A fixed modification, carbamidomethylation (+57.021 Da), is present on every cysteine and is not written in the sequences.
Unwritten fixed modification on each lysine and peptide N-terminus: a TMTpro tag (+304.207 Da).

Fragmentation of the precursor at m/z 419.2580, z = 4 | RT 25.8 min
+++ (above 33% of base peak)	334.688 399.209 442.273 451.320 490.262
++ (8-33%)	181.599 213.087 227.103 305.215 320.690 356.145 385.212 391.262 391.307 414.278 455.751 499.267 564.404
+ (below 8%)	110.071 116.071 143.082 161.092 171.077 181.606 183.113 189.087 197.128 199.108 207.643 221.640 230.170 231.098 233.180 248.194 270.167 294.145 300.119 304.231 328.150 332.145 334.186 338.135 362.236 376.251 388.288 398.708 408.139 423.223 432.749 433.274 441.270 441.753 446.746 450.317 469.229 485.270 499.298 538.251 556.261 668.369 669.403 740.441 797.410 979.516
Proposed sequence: HPEELSLLK (confident, 99%)
Calculated monoisotopic mass: 1673.0009 Da
Precursor mass error: +1.2 ppm
Share of listed intensity explained: 71%
Bond coverage: 8 of 8
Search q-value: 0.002
From protein: Fermitin family homolog 2 (Fermt2, Q8CIB5)
Precursor neutral mass: 1673.003 Da
Order not shown by the fragments: none
Fragment ions:
- imm(H), 110.071
- internal PE-CO, 199.108
- b1²⁺, 221.640
- internal PE, 227.103
- b2²⁺, 270.167
- cleaved tag, 305.215
- b3²⁺, 334.688
- internal PEE-H2O, 338.135
- internal PEE, 356.145
- b4²⁺, 399.209
- a1, 414.278
- b1, 442.273
- b5-H2O²⁺, 446.746
- y1, 451.320
- b5²⁺, 455.751
- internal PEEL, 469.229
- b6-H2O²⁺, 490.262
- b6²⁺, 499.267
- internal PEELS, 556.261
- y2, 564.404
- b3, 668.369
- b4, 797.410
- b6-H2O, 979.516

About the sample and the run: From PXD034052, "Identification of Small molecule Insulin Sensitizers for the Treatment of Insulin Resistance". Origin (species): Mus musculus. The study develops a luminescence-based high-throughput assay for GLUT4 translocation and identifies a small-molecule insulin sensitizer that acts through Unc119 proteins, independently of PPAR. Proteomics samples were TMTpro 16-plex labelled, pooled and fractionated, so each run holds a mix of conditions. Protease: trypsin. Precursors were fragmented using HCD; instrument: Orbitrap Eclipse.